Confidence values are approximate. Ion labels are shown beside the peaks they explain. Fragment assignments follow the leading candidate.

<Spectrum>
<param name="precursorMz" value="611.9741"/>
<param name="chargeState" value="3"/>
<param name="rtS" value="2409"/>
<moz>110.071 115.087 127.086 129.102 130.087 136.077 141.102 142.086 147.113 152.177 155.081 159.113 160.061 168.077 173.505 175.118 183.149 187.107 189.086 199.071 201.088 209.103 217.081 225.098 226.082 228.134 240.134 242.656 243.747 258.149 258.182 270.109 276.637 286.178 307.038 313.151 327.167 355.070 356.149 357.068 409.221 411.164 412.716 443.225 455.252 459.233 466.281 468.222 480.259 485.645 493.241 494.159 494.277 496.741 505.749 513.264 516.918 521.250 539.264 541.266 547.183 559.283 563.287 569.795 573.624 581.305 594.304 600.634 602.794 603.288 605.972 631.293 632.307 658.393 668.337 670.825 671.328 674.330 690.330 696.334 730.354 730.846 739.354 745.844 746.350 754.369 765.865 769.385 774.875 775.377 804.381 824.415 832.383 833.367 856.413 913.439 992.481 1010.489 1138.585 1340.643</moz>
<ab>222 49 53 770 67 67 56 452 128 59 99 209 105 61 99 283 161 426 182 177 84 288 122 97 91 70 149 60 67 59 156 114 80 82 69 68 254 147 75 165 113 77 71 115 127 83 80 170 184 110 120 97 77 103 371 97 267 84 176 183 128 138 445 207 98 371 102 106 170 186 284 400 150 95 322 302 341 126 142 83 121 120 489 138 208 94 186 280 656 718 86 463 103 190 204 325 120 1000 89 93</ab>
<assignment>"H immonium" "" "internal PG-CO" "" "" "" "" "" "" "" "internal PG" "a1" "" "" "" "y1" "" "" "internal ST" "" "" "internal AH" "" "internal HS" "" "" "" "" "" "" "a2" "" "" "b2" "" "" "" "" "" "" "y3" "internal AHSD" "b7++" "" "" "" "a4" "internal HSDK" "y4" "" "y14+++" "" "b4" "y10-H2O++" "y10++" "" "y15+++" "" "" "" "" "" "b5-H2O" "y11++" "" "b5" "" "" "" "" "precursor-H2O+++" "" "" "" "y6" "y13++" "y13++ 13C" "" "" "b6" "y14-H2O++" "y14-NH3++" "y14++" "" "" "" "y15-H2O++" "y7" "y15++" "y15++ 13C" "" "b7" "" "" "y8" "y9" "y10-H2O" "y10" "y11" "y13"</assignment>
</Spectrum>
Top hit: K[Carboxymethyl]VAHSDKPGSTSTASFR
Conf.: likely
Neutral mass: 1832.900 Da

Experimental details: Source species: Homo sapiens. Experimental condition: material: immortalized podocytes, streptavidin pulldown; treatment: BioID bait Rac1; genotype: wild type. The proteins underwent trypsin digestion. MS instrument: Orbitrap Fusion.